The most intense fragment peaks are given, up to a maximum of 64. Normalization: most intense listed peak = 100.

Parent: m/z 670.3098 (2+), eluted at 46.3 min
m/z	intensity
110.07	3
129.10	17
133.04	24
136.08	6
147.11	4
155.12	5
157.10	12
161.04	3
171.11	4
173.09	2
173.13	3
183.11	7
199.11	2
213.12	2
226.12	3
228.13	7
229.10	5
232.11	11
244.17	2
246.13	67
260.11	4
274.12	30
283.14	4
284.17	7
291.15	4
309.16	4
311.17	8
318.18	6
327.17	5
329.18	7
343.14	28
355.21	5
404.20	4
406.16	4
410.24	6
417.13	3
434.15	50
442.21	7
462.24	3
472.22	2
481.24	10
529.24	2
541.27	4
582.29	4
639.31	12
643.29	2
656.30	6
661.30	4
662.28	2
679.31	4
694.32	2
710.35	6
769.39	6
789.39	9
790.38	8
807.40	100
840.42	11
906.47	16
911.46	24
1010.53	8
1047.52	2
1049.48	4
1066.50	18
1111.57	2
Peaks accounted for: [(147.11, "y1 +K"), (318.18, "y3 +GN"), (481.24, "y4 +Y"), (582.29, "y5 +T"), (639.31, "y6 +G"), (710.35, "y7 +A"), (807.40, "y8 +P"), (404.20, "y8++"), (906.47, "y9 +V"), (1066.50, "y10 +C[Carbamidomethyl]"), (274.12, "b2 +C[Carbamidomethyl]L"), (434.15, "b3 +C[Carbamidomethyl]"), (129.10, "y1-H2O"), (789.39, "y8-H2O"), (790.38, "y8-NH3"), (133.04, "a1"), (246.13, "a2"), (406.16, "a3"), (661.30, "p-H2O++"), (226.12, "int. PAG"), (232.11, "int. C[Carbamidomethyl]V-CO"), (260.11, "int. C[Carbamidomethyl]V"), (327.17, "int. PAGT"), (136.08, "imm. Y")]
Possible identities:
* C[Carbamidomethyl]LC[Carbamidomethyl]VPAGTYGNK (99%)
Modified residues: carbamidomethylation on C1 and carbamidomethylation on C3
Intensity explained: 66%
Cleavages seen: 9 of 11
Neutral mass: 1338.605 Da
Apparently also in the isolation window: GVATVAALDADAHK/2 at m/z 669.85, with b2 157.10, b3 228.13, y2 284.17, b4 329.18, y3 355.21, y5 541.27, y6 656.30, y7 769.39, y8 840.42, y9 911.46, y10 1010.53, y11 1111.57

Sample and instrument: This one is from Solanum lycopersicum. Experimental condition: strain: Micro-Tom; material: stamens from 10 mm floral buds. Peptides were produced with trypsin as the protease. For these measurements the instrument was Q Exactive.